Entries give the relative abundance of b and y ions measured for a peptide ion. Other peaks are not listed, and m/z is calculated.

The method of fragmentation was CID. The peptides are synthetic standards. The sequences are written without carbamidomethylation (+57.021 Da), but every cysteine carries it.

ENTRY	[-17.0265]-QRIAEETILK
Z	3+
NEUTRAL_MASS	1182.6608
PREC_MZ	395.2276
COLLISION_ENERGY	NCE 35
| 147.113 | 50 | <y1>
| 187.144 | 23 | <y3^2>
| 191.116 | 2 | <b3^2>
| 226.634 | 24 | <b4^2>
| 237.668 | 28 | <y4^2>
| 260.197 | 55 | <y2>
| 268.140 | 6 | <b2>
| 291.156 | 72 | <b5^2>
| 302.189 | 11 | <y5^2>
| 355.677 | 68 | <b6^2>
| 366.711 | 66 | <y6^2>
| 373.281 | 72 | <y3>
| 381.224 | 100 | <b3>
| 402.229 | 2 | <y7^2>
| 406.201 | 12 | <b7^2>
| 452.262 | 91 | <b4>
| 458.771 | 6 | <y8^2>
| 462.743 | 32 | <b8^2>
| 474.329 | 100 | <y4>
| 519.285 | 25 | <b9^2>
| 536.822 | 6 | <y9^2>
| 581.304 | 32 | <b5>
| 603.371 | 31 | <y5>
| 710.347 | 11 | <b6>
| 732.414 | 2 | <y6>
| 811.394 | 3 | <b7>
| 924.479 | 4 | <b8>
$$$$

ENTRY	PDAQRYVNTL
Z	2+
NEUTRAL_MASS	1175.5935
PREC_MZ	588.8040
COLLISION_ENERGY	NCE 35
| 213.087 | 15 | <b2>
| 233.150 | 15 | <y2>
| 284.124 | 13 | <b3>
| 284.646 | 2 | <b5^2>
| 347.193 | 10 | <y3>
| 366.177 | 3 | <b6^2>
| 383.216 | 2 | <y6^2>
| 412.183 | 7 | <b4>
| 415.711 | 13 | <b7^2>
| 446.261 | 2 | <y4>
| 472.733 | 70 | <b8^2>
| 482.764 | 2 | <y8^2>
| 523.257 | 85 | <b9^2>
| 568.284 | 20 | <b5>
| 609.324 | 3 | <y5>
| 731.347 | 20 | <b6>
| 765.425 | 14 | <y6>
| 830.416 | 100 | <b7>
| 893.484 | 10 | <y7>
| 944.458 | 38 | <b8>
| 964.521 | 23 | <y8>
| 1045.506 | 3 | <b9>
| 1079.548 | 9 | <y9>
$$$$

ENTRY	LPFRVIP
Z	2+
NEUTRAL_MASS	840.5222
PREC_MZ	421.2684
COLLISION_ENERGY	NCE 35
| 211.144 | 5 | <b2>
| 229.155 | 11 | <y2>
| 316.200 | 2 | <y5^2>
| 328.223 | 2 | <y3>
| 364.726 | 100 | <y6^2>
| 484.324 | 2 | <y4>
| 514.314 | 1 | <b4>
| 613.382 | 13 | <b5>
| 631.393 | 21 | <y5>
| 728.445 | 9 | <y6>
$$$$

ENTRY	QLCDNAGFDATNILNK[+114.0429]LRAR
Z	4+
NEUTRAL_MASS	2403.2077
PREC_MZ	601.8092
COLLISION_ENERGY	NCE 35
| 175.119 | 1 | <y1>
| 242.150 | 3 | <b2>
| 246.156 | 2 | <y2>
| 253.165 | 1 | <y5^3>
| 258.174 | 4 | <y4^2>
| 328.874 | 2 | <y7^3>
| 379.243 | 1 | <y5^2>
| 402.181 | 4 | <b3>
| 404.583 | 2 | <y9^3>
| 436.265 | 7 | <y6^2>
| 438.265 | 7 | <y10^3>
| 461.944 | 8 | <y11^3>
| 492.807 | 23 | <y7^2>
| 500.286 | 17 | <y12^3>
| 515.341 | 8 | <y4>
| 517.208 | 3 | <b4>
| 549.349 | 43 | <y8^2>
| 568.316 | 28 | <y14^3>
| 591.995 | 9 | <y15^3>
| 606.370 | 3 | <y9^2>
| 630.010 | 4 | <y16^3>
| 631.250 | 18 | <b5>
| 656.894 | 42 | <y10^2>
| 692.413 | 41 | <y11^2>
| 702.288 | 13 | <b6>
| 720.360 | 3 | <b18^3>
| 721.696 | 24 | <y18^3>
| 744.039 | 5 | <b19^3>
| 749.926 | 100 | <y12^2>
| 757.479 | 4 | <y5>
| 759.309 | 21 | <b7>
| 823.460 | 36 | <y13^2>
| 851.971 | 46 | <y14^2>
| 887.490 | 3 | <y15^2>
| 906.377 | 3 | <b8>
| 944.511 | 1 | <y16^2>
| 945.444 | 6 | <b16^2>
| 1021.404 | 3 | <b9>
| 1092.442 | 1 | <b10>
$$$$

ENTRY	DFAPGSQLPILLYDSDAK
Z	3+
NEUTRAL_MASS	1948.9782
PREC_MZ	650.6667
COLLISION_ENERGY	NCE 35
| 218.150 | 2 | <y2>
| 263.103 | 16 | <b2>
| 268.122 | 2 | <y5^2>
| 333.177 | 4 | <y3>
| 334.140 | 16 | <b3>
| 349.653 | 4 | <y6^2>
| 406.195 | 14 | <y7^2>
| 420.209 | 5 | <y4>
| 431.193 | 1 | <b4>
| 462.737 | 21 | <y8^2>
| 488.214 | 3 | <b5>
| 519.279 | 6 | <y9^2>
| 535.236 | 26 | <y5>
| 567.806 | 24 | <y10^2>
| 575.246 | 5 | <b6>
| 624.348 | 13 | <y11^2>
| 688.377 | 2 | <y12^2>
| 698.299 | 100 | <y6>
| 703.305 | 4 | <b7>
| 731.893 | 7 | <y13^2>
| 760.404 | 4 | <y14^2>
| 811.383 | 49 | <y7>
| 816.389 | 11 | <b8>
| 844.449 | 25 | <y16^2>
| 913.441 | 1 | <b9>
| 917.983 | 2 | <y17^2>
| 924.467 | 15 | <y8>
| 1026.526 | 9 | <b10>
| 1037.551 | 2 | <y9>
| 1134.604 | 4 | <y10>
| 1139.609 | 7 | <b11>
| 1252.694 | 1 | <b12>
$$$$

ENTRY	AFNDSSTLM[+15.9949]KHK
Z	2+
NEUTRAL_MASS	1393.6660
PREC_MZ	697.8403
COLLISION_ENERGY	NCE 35
| 219.113 | 8 | <b2>
| 284.172 | 38 | <y2>
| 412.267 | 15 | <y3>
| 448.183 | 46 | <b4>
| 474.253 | 15 | <y8^2>
| 531.766 | 15 | <y9^2>
| 535.215 | 15 | <b5>
| 559.302 | 38 | <y4>
| 588.788 | 100 | <y10^2>
| 622.247 | 8 | <b6>
| 624.788 | 38 | <b11^2>
| 662.322 | 46 | <y11^2>
| 672.386 | 15 | <y5>
| 773.434 | 31 | <y6>
| 836.378 | 8 | <b8>
| 860.466 | 31 | <y7>
| 947.498 | 85 | <y8>
| 983.414 | 15 | <b9>
| 1062.525 | 23 | <y9>
| 1111.509 | 38 | <b10>
| 1176.568 | 23 | <y10>
$$$$

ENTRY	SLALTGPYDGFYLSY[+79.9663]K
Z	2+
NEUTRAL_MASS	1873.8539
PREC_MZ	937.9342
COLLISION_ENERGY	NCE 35
| 272.160 | 5 | <b3>
| 385.245 | 5 | <b4>
| 390.142 | 10 | <y2>
| 477.174 | 31 | <y3>
| 486.292 | 14 | <b5>
| 543.314 | 9 | <b6>
| 590.259 | 19 | <y4>
| 640.366 | 1 | <b7>
| 666.781 | 6 | <y10^2>
| 695.292 | 7 | <y11^2>
| 745.816 | 16 | <y12^2>
| 753.322 | 18 | <y5>
| 802.358 | 62 | <y13^2>
| 803.430 | 12 | <b8>
| 837.876 | 38 | <y14^2>
| 894.418 | 4 | <y15^2>
| 900.390 | 13 | <y6>
| 918.457 | 14 | <b9>
| 957.412 | 33 | <y7>
| 975.478 | 3 | <b10>
| 1072.439 | 25 | <y8>
| 1122.547 | 5 | <b11>
| 1235.502 | 6 | <y9>
| 1285.610 | 6 | <b12>
| 1332.555 | 66 | <y10>
| 1389.576 | 100 | <y11>
| 1398.694 | 10 | <b13>
| 1485.726 | 4 | <b14>
| 1490.624 | 50 | <y12>
| 1603.708 | 3 | <y13>
| 1728.756 | 2 | <b15>
$$$$

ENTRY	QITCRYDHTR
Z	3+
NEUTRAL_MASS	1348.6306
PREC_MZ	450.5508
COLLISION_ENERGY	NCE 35
| 175.119 | 6 | <y1>
| 207.116 | 15 | <y3^2>
| 242.150 | 12 | <b2>
| 276.167 | 9 | <y2>
| 343.198 | 3 | <b3>
| 346.162 | 6 | <y5^2>
| 411.700 | 6 | <b6^2>
| 413.226 | 38 | <y3>
| 424.212 | 18 | <y6^2>
| 469.213 | 9 | <b7^2>
| 504.227 | 18 | <y7^2>
| 528.253 | 12 | <y4>
| 537.743 | 6 | <b8^2>
| 554.751 | 100 | <y8^2>
| 588.267 | 6 | <b9^2>
| 611.293 | 15 | <y9^2>
$$$$

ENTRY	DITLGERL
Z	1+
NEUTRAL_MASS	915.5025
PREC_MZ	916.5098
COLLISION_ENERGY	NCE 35
| 288.203 | 2 | <y2>
| 474.267 | 2 | <y4>
| 500.271 | 4 | <b5>
| 587.351 | 3 | <y5>
| 629.314 | 2 | <b6>
| 688.399 | 12 | <y6>
| 785.415 | 31 | <b7>
| 801.483 | 100 | <y7>
$$$$

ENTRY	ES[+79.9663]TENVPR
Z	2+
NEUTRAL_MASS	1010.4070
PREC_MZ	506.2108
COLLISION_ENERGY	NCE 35
| 175.119 | 5 | <y1>
| 272.172 | 100 | <y2>
| 358.190 | 1 | <y6^2>
| 371.240 | 13 | <y3>
| 398.096 | 2 | <b3>
| 441.689 | 3 | <y7^2>
| 485.283 | 17 | <y4>
| 614.326 | 4 | <y5>
| 641.181 | 1 | <b5>
| 715.373 | 2 | <y6>
| 740.250 | 2 | <b6>
| 882.372 | 1 | <y7>
$$$$

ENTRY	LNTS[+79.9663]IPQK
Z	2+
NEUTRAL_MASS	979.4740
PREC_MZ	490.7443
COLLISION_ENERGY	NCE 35
| 147.113 | 5 | <y1>
| 228.134 | 26 | <b2>
| 243.158 | 2 | <y4^2>
| 275.171 | 5 | <y2>
| 326.657 | 2 | <y5^2>
| 329.182 | 8 | <b3>
| 372.224 | 100 | <y3>
| 377.181 | 3 | <y6^2>
| 434.202 | 9 | <y7^2>
| 485.308 | 4 | <y4>
| 609.264 | 7 | <b5>
| 652.307 | 12 | <y5>
| 706.317 | 7 | <b6>
| 753.354 | 53 | <y6>
| 834.376 | 7 | <b7>
| 867.397 | 5 | <y7>
$$$$

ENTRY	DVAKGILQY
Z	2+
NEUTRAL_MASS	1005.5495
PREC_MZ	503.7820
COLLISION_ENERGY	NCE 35
| 182.081 | 44 | <y1>
| 215.103 | 27 | <b2>
| 286.140 | 5 | <b3>
| 292.674 | 12 | <b6^2>
| 310.140 | 22 | <y2>
| 349.216 | 3 | <b7^2>
| 396.734 | 1 | <y7^2>
| 413.245 | 30 | <b8^2>
| 414.235 | 31 | <b4>
| 423.224 | 28 | <y3>
| 446.269 | 2 | <y8^2>
| 471.256 | 2 | <b5>
| 584.340 | 38 | <b6>
| 593.329 | 9 | <y5>
| 697.424 | 47 | <b7>
| 721.424 | 9 | <y6>
| 792.461 | 58 | <y7>
| 825.483 | 100 | <b8>
$$$$